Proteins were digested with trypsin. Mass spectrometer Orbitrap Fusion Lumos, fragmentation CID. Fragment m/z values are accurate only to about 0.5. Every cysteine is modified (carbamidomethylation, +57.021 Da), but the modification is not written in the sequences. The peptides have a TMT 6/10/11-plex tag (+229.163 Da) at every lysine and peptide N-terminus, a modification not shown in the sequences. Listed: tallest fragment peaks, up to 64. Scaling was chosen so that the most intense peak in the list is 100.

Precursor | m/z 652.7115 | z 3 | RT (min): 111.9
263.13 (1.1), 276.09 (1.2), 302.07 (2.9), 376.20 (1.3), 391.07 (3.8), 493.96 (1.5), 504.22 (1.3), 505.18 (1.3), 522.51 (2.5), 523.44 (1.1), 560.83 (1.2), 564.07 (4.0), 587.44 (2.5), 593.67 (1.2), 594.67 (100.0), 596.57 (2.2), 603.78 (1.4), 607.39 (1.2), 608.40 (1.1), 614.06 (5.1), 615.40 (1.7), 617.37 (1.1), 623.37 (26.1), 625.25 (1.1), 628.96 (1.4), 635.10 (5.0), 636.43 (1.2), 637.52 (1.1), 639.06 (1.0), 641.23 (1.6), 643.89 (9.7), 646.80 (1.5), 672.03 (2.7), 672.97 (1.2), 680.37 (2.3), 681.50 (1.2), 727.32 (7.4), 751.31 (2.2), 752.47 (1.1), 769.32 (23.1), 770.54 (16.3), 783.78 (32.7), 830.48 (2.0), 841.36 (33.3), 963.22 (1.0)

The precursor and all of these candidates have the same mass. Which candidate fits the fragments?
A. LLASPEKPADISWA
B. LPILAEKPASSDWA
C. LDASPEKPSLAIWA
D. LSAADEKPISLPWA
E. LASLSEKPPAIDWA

Answer E: LASLSEKPPAIDWA. Matched fragment ions of the b and y series: 6 for A, 5 for B, 2 for C, 5 for D and 12 for E.

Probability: 99%
What each peak is: [(391.07, "y3"), (564.07, "y8(2+)"), (594.67, "b7(2+)"), (727.32, "b10(2+)"), (751.31, "y7-H2O"), (752.47, "y7-H2O iso1"), (769.32, "y7"), (783.78, "b11(2+)"), (841.36, "b12(2+)")]